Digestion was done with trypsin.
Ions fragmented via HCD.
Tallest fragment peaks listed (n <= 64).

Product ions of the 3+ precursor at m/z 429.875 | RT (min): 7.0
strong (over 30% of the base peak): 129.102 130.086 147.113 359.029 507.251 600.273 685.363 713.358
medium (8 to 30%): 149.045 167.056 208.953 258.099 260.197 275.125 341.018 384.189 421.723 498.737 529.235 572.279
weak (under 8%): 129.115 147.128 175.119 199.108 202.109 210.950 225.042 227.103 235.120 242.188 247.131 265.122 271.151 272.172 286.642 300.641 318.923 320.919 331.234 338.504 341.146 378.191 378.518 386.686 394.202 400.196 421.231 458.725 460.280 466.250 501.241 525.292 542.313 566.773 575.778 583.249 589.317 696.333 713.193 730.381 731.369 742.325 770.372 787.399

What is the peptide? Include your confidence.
{"HHPENMGGRPR": "99%"}

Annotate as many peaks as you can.
y9++: 507.251
b2: 275.125
y10+++: 384.189
y9-NH3++: 498.737
a2: 247.131
y10++: 575.778
y8++: 458.725
y7++: 394.202
y7-NH3: 770.372
y2: 272.172
y1: 175.119
y10-H2O++: 566.773
y9+++: 338.504
y5-NH3: 525.292
y7: 787.399
y5: 542.313
imm(R): 129.115
Probably co-isolated: NREEAIK/2 at m/z 430.23, with y1 147.113, y2 260.197, b2 271.151, y3 331.234, b3 400.196, b4 529.235, y5 589.317, b5 600.273, b6 713.358